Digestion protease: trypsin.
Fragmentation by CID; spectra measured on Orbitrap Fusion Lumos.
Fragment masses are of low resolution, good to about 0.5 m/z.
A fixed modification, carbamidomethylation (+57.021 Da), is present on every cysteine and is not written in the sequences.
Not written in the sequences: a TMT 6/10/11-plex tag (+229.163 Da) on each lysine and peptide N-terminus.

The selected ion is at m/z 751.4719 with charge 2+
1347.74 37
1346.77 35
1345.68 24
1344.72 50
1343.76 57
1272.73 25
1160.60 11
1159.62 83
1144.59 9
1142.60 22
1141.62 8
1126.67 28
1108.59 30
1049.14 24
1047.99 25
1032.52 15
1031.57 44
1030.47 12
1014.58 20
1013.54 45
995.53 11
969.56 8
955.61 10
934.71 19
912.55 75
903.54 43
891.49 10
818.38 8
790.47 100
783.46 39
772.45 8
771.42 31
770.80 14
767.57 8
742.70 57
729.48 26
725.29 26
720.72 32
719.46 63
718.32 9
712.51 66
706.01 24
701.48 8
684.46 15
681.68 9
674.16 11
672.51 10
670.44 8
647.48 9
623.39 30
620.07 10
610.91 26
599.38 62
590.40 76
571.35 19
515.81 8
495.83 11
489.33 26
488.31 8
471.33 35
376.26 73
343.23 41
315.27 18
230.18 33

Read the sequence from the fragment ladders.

The precursor sits at m/z 751.4719 with charge 2+, so the neutral mass is 1500.929 Da.

y ions: C-terminus first, starting mass water plus a proton (19.018):
y1 376.26: +357.24 = K(+229.16)
y2 489.33: +113.07 = L/I
y3 590.40: +101.07 = T
y4 719.46: +129.06 = E
y5 790.47: +71.01 = A
y6 903.54: +113.07 = L/I
y7 1031.57: +128.03 = Q
y8 1159.62: +128.05 = Q
Step from the last y ion to MH+: 342.32 = L/I with the terminal +229.16

b ladder, starting at 1.007 for a proton, read from the N-terminus:
b1 343.23: +342.22 = L/I with the terminal +229.16
b2 471.33: +128.10 = Q
b3 599.38: +128.05 = Q
b4 712.51: +113.13 = L/I
b5 783.46: +70.95 = A
b6 912.55: +129.09 = E
b7 1013.54: +100.99 = T
b8 1126.67: +113.13 = L/I
Delta mass, final b ion to full peptide (MH+ minus water): 357.26 = K(+229.16)

Spectrum assigned to IQQLAETIK (calc. 1500.928 Da). The mass differences alone cannot distinguish L from I.

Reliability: 99%
Ion assignments: a1+ at 315.27, b1+ at 343.23, y1+ at 376.26, b2+ at 471.33, y2+ at 489.33, a3+ at 571.35, y3+ at 590.40, b3+ at 599.38, a4+ at 684.46, y4-H2O+ at 701.48, b4+ at 712.51, y4+ at 719.46, precursor-H2O++ at 742.70, b5+ at 783.46, y5+ at 790.47, y6+ at 903.54, b6+ at 912.55, b7-H2O+ at 995.53, b7+ at 1013.54, y7+ at 1031.57, y7+ 13C at 1032.52, b8-H2O+ at 1108.59, b8+ at 1126.67, y8-H2O+ at 1141.62, y8-NH3+ at 1142.60, y8+ at 1159.62, y8+ 13C at 1160.60